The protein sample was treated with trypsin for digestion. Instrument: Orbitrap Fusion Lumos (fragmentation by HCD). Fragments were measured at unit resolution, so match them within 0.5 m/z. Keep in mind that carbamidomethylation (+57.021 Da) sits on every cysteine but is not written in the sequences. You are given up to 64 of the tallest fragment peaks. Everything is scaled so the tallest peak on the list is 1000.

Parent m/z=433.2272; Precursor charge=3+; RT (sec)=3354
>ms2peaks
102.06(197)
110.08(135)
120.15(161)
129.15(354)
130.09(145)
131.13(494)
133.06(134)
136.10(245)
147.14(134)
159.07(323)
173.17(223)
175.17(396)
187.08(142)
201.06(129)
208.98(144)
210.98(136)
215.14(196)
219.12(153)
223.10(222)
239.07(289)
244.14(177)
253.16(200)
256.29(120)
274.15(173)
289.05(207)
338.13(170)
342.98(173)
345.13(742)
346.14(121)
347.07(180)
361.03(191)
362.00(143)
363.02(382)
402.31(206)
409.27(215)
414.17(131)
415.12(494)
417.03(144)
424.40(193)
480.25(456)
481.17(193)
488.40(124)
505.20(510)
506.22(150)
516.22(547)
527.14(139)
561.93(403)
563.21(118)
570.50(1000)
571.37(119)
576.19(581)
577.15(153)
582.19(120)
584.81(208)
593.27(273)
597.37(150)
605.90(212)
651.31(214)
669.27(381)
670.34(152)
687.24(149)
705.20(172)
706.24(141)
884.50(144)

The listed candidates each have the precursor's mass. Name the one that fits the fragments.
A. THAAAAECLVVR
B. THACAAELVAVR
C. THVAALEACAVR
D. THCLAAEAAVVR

It is C, THVAALEACAVR.

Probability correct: 0.99
What each peak is: imm(H) (110.08), b2²⁺ (120.15), y3²⁺ (173.17), y1 (175.17), a2 (210.98), b2 (239.07), y4²⁺ (253.16), y2 (274.15), b3 (338.13), y3 (345.13), b4 (409.27), b5 (480.25), b5 M+1 (481.17), y4 (505.20), y4 M+1 (506.22), y5 (576.19), y5 M+1 (577.15), b6 (593.27), y6 (705.20)